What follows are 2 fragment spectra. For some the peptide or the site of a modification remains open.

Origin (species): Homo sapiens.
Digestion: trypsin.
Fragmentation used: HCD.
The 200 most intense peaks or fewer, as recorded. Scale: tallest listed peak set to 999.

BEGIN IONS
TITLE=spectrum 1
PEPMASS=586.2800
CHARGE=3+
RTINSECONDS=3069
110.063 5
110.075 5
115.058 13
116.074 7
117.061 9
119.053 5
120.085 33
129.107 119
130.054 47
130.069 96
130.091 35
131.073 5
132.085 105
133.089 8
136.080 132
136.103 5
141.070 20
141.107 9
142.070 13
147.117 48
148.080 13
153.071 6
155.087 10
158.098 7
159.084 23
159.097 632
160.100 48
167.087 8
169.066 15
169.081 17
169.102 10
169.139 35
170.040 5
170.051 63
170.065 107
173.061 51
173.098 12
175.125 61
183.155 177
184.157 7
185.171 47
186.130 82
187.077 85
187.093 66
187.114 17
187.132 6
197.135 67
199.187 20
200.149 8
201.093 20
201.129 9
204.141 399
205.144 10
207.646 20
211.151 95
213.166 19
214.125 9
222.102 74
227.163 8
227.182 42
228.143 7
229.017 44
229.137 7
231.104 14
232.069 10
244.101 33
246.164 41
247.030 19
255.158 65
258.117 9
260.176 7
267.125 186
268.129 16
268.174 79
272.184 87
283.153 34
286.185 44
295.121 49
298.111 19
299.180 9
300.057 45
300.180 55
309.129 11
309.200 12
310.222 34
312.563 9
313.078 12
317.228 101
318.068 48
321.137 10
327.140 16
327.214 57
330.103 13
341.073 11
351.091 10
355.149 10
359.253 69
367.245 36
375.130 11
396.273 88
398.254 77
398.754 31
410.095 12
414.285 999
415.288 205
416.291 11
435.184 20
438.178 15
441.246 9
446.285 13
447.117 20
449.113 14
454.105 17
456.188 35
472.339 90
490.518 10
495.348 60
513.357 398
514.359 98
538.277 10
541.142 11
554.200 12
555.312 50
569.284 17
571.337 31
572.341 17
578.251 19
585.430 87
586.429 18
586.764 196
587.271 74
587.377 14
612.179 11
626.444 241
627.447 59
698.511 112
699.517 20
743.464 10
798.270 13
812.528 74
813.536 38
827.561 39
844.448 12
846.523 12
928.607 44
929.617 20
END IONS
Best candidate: [Carbamyl]-MHC[Carbamidomethyl]SAEGEWLVPIGK
Confidence: 0.50
Other possibilities: MHC[Carbamidomethyl]SAEGEWLVPIGK[Carbamyl] (0.05)
The doubt is over which residue is modified.
Marked peaks for the leading candidate:
- y10-H2O++, 555.312
- b7-H2O, 798.270

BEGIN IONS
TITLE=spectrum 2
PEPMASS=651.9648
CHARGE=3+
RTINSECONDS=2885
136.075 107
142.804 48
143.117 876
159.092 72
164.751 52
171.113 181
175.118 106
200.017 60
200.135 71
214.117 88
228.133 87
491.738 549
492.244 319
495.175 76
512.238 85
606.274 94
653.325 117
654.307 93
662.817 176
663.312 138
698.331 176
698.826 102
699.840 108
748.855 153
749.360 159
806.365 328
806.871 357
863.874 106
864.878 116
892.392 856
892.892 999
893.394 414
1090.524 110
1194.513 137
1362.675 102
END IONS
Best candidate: GLGDDTALNDARLFC[Carbamidomethyl]C[Carbamidomethyl]R
Confidence: 0.90
Modifications: carbamidomethylation on C15 and carbamidomethylation on C16
Cleavages seen: 10 of 16
Marked peaks:
- y15++ isotope, 892.892
- a2, 143.117
- y15++, 892.392
- y7++, 491.738
- y15++ 2nd isotope, 893.394
- y13++ isotope, 806.871
- y13++, 806.365
- y7++ isotope, 492.244
- b2, 171.113
- y10++, 662.817
- y11++, 698.331
- y12++ isotope, 749.360
- y12++, 748.855
- y9-NH3, 1194.513
- y1, 175.118
- y14++, 863.874
- y9++, 606.274
- y10-NH3++, 654.307
- b3, 228.133
- y3, 495.175
- a3, 200.135